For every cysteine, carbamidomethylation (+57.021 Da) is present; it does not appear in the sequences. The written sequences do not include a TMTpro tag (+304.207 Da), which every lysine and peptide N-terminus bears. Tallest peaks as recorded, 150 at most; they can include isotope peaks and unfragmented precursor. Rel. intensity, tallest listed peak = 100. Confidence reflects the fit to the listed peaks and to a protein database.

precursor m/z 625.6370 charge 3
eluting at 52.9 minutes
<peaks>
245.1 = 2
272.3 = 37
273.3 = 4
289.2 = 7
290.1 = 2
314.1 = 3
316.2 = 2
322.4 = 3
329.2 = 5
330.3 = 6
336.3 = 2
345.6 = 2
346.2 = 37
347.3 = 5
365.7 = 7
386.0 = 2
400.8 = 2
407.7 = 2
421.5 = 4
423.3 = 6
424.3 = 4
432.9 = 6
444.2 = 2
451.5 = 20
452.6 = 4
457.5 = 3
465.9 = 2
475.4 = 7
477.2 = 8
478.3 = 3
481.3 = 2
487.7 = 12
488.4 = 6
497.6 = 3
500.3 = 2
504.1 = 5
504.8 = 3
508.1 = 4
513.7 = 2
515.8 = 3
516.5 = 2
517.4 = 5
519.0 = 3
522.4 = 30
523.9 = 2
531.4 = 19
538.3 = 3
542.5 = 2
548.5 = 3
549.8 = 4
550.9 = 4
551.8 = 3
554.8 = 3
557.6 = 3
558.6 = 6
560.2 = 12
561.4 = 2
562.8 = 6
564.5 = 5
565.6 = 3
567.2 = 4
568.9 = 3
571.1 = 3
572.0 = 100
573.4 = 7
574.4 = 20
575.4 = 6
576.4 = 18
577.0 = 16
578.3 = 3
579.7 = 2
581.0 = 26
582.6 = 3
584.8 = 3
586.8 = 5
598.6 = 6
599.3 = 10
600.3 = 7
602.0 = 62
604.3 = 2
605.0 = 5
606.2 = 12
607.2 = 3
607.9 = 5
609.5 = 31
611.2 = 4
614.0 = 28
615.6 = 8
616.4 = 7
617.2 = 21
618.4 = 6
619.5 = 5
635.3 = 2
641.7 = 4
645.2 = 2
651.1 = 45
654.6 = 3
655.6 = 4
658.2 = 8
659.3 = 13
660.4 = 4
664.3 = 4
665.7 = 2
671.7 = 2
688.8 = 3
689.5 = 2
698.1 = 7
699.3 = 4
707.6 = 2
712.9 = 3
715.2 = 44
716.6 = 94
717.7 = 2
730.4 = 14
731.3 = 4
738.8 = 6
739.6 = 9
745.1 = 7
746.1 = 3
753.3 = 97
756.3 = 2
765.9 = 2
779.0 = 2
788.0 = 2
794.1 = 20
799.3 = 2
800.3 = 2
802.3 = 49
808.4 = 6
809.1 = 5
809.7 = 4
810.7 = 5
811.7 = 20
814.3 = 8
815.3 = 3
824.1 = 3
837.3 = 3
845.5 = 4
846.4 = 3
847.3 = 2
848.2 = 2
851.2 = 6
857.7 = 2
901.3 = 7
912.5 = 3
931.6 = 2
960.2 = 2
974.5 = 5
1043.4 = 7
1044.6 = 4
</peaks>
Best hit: GILAADESVGT(+79.97)MGNR [0.99]
Modified residues: phosphorylation on T11 | Theoretical neutral mass: 1873.8930 Da | Mass error: -2.0 ppm | Backbone bonds with an ion: 10 of 14 | Source protein: Fructose-bisphosphate aldolase B (Aldob, Q91Y97) | Protein positions: 29-43 | Taxon: Mus musculus
Assigned peaks: 289.2 is y2, 346.2 is y3, 451.5 is y8(2+), 477.2 is y4, 478.3 is y4 iso1, 487.7 is b7(2+), 522.4 is b8-H2O(2+), 531.4 is b8(2+), 560.2 is y5-H3PO4 or a3, 572.0 is b9-H2O(2+), 581.0 is b9(2+), 609.5 is b10(2+), 617.2 is y6-H3PO4, 618.4 is y6-H3PO4 iso1, 651.1 is b11-H3PO4(2+), 658.2 is y5, 659.3 is b4, 660.4 is b4 iso1, 715.2 is y6, 716.6 is b12-H3PO4(2+), 730.4 is b5, 731.3 is b5 iso1, 794.1 is b13(2+), 802.3 is b14-H3PO4(2+), 814.3 is y7, 815.3 is y7 iso1, 845.5 is b6, 901.3 is y8, 974.5 is b7

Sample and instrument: Material from Mus musculus was analysed. Experimental condition: strain: Collaborative Cross strains (mixed in multiplex); material: kidney; treatment: fasted 6 hours; extract: Fe-NTA phosphopeptide enrichment; multiplexed samples: male and female mice of 58 Collaborative Cross strains plus pooled reference. enzyme=trypsin. Fragmentation | CID. Expect fragment mass errors of up to 0.5 m/z.